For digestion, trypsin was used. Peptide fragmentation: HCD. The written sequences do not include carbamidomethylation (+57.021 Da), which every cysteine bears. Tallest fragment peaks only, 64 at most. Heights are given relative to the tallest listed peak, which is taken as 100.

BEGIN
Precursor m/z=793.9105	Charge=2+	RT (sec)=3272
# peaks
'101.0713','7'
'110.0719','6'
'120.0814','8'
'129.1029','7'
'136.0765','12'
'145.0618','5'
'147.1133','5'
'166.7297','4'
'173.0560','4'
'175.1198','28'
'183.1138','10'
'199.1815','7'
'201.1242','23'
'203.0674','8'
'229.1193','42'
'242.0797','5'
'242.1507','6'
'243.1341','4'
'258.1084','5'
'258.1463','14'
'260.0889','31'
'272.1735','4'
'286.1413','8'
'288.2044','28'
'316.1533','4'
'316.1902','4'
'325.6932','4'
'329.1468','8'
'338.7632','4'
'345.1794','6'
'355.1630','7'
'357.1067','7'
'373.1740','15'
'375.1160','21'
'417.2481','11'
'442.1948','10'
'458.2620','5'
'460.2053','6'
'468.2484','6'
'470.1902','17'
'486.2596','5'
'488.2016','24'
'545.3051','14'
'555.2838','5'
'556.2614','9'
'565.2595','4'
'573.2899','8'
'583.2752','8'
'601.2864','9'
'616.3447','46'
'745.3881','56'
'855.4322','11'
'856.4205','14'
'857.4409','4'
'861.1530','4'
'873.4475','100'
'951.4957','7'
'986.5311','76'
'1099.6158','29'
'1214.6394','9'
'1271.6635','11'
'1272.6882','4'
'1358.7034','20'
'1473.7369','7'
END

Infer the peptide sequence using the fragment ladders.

Precursor m/z 793.9105 at 2+ works out to 1585.806 Da neutral mass.

The y ions, taken from the C-terminus, build up from water plus a proton (19.018):
y1 175.1198: +156.1020 = R
y2 288.2044: +113.0846 = L/I
y3 417.2481: +129.0437 = E
y4 545.3051: +128.0570 = Q
y5 616.3447: +71.0396 = A
y6 745.3881: +129.0434 = a gap consistent with E
y7 873.4475: +128.0594 = Q
y8 986.5311: +113.0836 = L/I
y9 1099.6158: +113.0847 = L/I
y10 1214.6394: +115.0236 = D
y11 1271.6635: +57.0241 = G
y12 1358.7034: +87.0399 = S
y13 1473.7369: +115.0335 = D
Gap between the last y ion and the whole peptide (MH+): 113.08 = L/I

In the b series, reading runs from the N-terminus and begins at a proton (1.007):
b2 229.1193: +228.1120 = possibly D + L/I, or E + V, or M + P (order not shown)
b3 316.1533: +87.0340 = S
b4 373.1740: +57.0207 = G
b5 488.2016: +115.0276 = D
b6 601.2864: +113.0848 = L/I

The steps fix LDSGDLLQ{129.0434}AQELR, where a mass stands for residues that they leave open. Mass does not tell L from I, so L stands for either.

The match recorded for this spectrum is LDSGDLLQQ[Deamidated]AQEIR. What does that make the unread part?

The gap of 129.0434 is Q[Deamidated], calculated 129.043.
Peptide mass: 1585.795 Da (calculated).

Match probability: 99%
Peak assignments:
y1	175.1198
y2	288.2044
y3	417.2481
y4	545.3051
y5	616.3447
y6	745.3881
y7	873.4475
y8	986.5311
y9	1099.6158
y10	1214.6394
y11	1271.6635
y12	1358.7034
y13	1473.7369
b2	229.1193
b3	316.1533
b4	373.1740
b5	488.2016
b6	601.2864
y7-H2O	855.4322
y7-NH3	856.4205
b4-H2O	355.1630
b5-H2O	470.1902
b6-H2O	583.2752
a2	201.1242
a4	345.1794
a5	460.2053
a6	573.2899
int. SG	145.0618
int. GD	173.0560
int. DS	203.0674
int. DSG-H2O	242.0797
int. LQ	242.1507
int. EI	243.1341
int. QQ[Deamidated]	258.1084
int. DSG	260.0889
int. GDL	286.1413
int. QQ[Deamidated]A	329.1468
int. DSGD	375.1160
Imm-Q	101.0713